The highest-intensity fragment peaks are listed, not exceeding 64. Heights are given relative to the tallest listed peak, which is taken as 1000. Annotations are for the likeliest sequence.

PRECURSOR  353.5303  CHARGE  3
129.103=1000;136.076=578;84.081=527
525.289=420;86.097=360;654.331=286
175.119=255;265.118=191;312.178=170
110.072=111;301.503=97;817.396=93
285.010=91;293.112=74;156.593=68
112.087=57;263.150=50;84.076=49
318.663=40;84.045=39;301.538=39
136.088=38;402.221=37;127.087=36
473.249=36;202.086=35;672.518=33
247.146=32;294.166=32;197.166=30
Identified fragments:
y1 +R: 175.119
y2 +H: 312.178
y2++: 156.593
y5 +GGV: 525.289
y5++: 263.150
y6 +E: 654.331
y7 +Y: 817.396
y8++ +K: 473.249
y2-H2O: 294.166
y6-H2O++: 318.663
int(YE-CO): 265.118
int(YE): 293.112
imm. E-H2O: 84.045
imm. K-NH3: 84.081
imm. L/I: 86.097
imm. H: 110.072
imm. R-NH3: 112.087
imm. Y: 136.076
Likeliest peptide: LKYEGGVHR
Reliability: 99%
Modified residues: none
Calculated monoisotopic mass: 1057.5669 Da
Precursor error: +2.1 ppm
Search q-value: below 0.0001
From protein: Peptide chain release factor 1 (prfA, A0ABY6ICG0)
Position in protein: 178-186
Precursor neutral mass: 1057.569 Da
Order taken from the database: G5-V7

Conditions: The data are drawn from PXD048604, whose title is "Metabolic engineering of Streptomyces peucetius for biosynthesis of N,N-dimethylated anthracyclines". Derived from Streptomyces peucetius subsp. caesius. Proteolytic enzyme: trypsin. Data were collected with HCD fragmentation on Q Exactive HF.